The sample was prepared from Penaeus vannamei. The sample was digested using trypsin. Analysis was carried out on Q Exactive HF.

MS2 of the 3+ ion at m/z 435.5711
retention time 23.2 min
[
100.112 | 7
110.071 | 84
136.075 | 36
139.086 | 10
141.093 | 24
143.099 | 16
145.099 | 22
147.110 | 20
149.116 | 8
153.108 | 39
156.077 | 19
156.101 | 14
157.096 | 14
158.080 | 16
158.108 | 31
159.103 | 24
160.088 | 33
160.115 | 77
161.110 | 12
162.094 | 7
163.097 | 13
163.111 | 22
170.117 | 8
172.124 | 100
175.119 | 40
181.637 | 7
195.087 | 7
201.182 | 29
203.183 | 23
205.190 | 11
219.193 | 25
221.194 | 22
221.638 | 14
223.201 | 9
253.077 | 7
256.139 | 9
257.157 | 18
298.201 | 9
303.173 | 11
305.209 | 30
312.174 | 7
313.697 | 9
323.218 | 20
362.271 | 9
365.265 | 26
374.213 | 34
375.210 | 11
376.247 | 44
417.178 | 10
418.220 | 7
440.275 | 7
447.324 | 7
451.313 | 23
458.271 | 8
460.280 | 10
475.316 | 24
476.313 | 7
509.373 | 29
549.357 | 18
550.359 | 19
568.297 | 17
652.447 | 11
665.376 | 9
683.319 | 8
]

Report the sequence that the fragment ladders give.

Given a precursor m/z of 435.5711 and a charge of 3+, the neutral mass equals 1303.691 Da.

The y series is read from the C-terminus and starts from water plus a proton (19.018):
y1 175.119: +156.101 = R
y ion 303.173: +128.054 = a mass that would fit Q, or A + G
y ion 374.213: +71.040 = A
y ion 568.297: +194.084 = a mass that would fit G + H
y ion 683.319: +115.022 = D
Last y ion to whole peptide (MH+): 621.38 = a gap (residues unknown)

Take a proton (1.007) as the start and read the b series from the N-terminus:
b1 376.247: +375.240 = A with the terminal +304.21
b2 475.316: +99.069 = V

Across the two ladders, b 475.316 to the complement of y 683.319: 147.07 = F

That gives [iTRAQ8plex]-AVFD[194.084 Da]A[128.054 Da]R; these steps do not settle the rest.

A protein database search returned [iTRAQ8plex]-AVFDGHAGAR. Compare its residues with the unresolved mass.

GH weighs 194.080, for the gap of 194.084.
GA weighs 128.059, for the gap of 128.054.
Total: 1303.694 Da calculated, 1303.691 Da from the precursor.

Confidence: 99%
Assignments:
y1 175.12
y3 303.17
y4 374.21
y5++ 256.14
y6 568.30
y7 683.32
b1 376.25
b2 475.32
a2 447.32
H immonium 110.07
cleaved tag 305.21